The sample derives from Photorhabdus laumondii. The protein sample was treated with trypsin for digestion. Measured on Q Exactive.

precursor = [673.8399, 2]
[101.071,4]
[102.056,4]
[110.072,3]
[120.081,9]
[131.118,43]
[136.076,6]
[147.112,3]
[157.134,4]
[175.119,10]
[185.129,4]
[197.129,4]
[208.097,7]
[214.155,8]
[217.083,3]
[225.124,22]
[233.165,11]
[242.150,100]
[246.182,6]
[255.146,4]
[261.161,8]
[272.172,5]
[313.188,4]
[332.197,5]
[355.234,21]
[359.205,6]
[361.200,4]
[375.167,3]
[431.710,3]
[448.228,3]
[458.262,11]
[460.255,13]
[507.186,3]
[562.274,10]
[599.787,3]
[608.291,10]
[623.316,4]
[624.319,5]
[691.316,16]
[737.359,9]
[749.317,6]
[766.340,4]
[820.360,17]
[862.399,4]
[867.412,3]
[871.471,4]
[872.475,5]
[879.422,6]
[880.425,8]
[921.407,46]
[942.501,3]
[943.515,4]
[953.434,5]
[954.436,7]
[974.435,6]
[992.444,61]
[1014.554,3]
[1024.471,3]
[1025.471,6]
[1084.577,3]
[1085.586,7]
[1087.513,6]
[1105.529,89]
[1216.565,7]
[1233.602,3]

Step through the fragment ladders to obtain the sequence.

The uncharged mass of the precursor at m/z 673.8399 (2+) is 1345.665 Da.

We read the y series from the C-terminus, starting from water plus a proton (19.018):
y1 175.119: +156.101 = R
y2 361.200: +186.081 = W
y3 448.228: +87.028 = S
y4 562.274: +114.046 = N
y5 691.316: +129.042 = E
y6 820.360: +129.044 = E
y7 921.407: +101.047 = T
y8 992.444: +71.037 = A
y9 1105.529: +113.085 = L/I
Remainder from the last y ion to MH+: 241.14 = possibly L/I + Q

Start at 1.007 (a proton) and follow the b series from the N-terminus:
b2 242.150: +241.143 = possibly L/I + Q
b3 355.234: +113.084 = L/I

Putting the steps together: (241.143 Da)LATEENSWR. This is not a full sequence. L = Leu or Ile.

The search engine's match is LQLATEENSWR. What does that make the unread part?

LQ weighs 241.143, for the gap of 241.143.
The peptide's calculated mass is 1345.663 Da.

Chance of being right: 99%
Peak identities: 242.150: b2, 1105.529: y9, 992.444: y8, 921.407: y7, 225.124: b2-NH3, 355.234: b3, 820.360: y6, 691.316: y5, 562.274: y4, 175.119: y1, 608.291: y10-H2O²⁺, 214.155: a2, 1216.565: y10-NH3, 974.435: y8-H2O, 1087.513: y9-H2O, 313.188: int. QLA, 361.200: y2, 157.134: int. LA-CO, 185.129: int. LA, 101.071: imm(Q), 102.056: imm(E), 448.228: y3
Probable second peptide in the scan: QEEHIELIASENYTSPR, 3+, precursor 672.66. Ions: 272.172: y2, 359.205: y3, 460.255: y4, 623.316: y5, 737.359: y6, 766.340: b6, 879.422: b7, 953.434: y8, 1024.471: y9